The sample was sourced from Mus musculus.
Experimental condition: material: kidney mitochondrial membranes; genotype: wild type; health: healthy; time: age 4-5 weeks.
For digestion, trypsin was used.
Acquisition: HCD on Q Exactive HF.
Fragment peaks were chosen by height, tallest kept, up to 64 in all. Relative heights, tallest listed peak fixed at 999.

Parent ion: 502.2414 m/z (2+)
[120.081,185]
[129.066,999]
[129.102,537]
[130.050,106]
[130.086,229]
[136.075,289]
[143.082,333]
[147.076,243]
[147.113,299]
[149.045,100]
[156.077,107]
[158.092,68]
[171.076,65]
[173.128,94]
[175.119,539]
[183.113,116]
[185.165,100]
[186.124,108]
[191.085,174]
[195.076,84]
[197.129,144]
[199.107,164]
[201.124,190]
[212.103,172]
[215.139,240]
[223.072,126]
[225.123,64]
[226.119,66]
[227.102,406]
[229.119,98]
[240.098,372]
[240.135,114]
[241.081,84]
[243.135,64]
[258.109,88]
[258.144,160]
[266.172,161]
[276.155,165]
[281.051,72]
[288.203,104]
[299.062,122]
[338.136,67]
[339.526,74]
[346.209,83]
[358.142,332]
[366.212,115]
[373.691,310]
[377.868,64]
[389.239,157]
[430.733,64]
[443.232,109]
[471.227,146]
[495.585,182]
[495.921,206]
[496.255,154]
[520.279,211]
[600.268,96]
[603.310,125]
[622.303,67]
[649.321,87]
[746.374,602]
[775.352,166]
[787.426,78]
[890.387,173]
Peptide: EQPEMLEK (firm, 99%)
Molecular formula: C42H70N10O16S
Theoretical neutral mass: 1002.4692 Da
Precursor mass error: -0.9 ppm
Cleavages seen: 6 of 7
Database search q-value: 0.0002
Species: Mus musculus
What each peak is:
- 746.374: y6
- 129.102: y1-H2O
- 240.098: b2-H2O
- 358.142: int. PEM
- 373.691: y6++
- 147.113: y1
- 130.086: y1-NH3
- 520.279: y4
- 276.155: y2
- 258.144: y2-H2O
- 389.239: y3
- 471.227: int. PEML
- 600.268: int. PEMLE
- 258.109: b2
- 649.321: y5
- 241.081: b2-NH3
- 338.136: b3-NH3